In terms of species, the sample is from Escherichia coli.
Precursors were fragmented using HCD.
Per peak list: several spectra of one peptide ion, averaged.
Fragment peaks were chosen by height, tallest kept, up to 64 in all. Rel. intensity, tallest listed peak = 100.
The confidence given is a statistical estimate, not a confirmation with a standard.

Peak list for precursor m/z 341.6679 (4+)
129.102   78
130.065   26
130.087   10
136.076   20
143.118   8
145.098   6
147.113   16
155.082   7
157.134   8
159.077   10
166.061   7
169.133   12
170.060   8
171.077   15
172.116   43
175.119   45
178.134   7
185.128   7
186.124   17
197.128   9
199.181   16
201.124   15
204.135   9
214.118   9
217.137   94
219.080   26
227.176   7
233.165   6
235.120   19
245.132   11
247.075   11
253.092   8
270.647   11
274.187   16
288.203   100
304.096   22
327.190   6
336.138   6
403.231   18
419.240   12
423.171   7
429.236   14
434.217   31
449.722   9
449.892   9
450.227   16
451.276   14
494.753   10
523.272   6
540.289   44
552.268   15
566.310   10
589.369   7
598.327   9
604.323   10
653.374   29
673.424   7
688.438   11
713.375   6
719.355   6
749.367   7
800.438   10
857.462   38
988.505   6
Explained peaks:
  175.119 y1 +R
  288.203 y2 +I
  403.231 y3 +D
  540.289 y4 +H
  270.647 y4^2+
  653.374 y5 +I
  327.190 y5^2+
  800.438 y6 +F
  857.462 y7 +G
  429.236 y7^2+
  988.505 y8 +M
  494.753 y8^2+
  552.268 y9^2+ +D
  197.128 b2-CH4SO
  304.096 int DMG
  336.138 int MGF
Best match: M[Oxidation]LDMGFIHDIR [95%]
Modified residues: oxidation on M1
Backbone bonds with an ion: 9 of 10
Source protein: ATP-dependent RNA helicase RhlE (rhlE, P25888)
Order taken from the database: M1-L2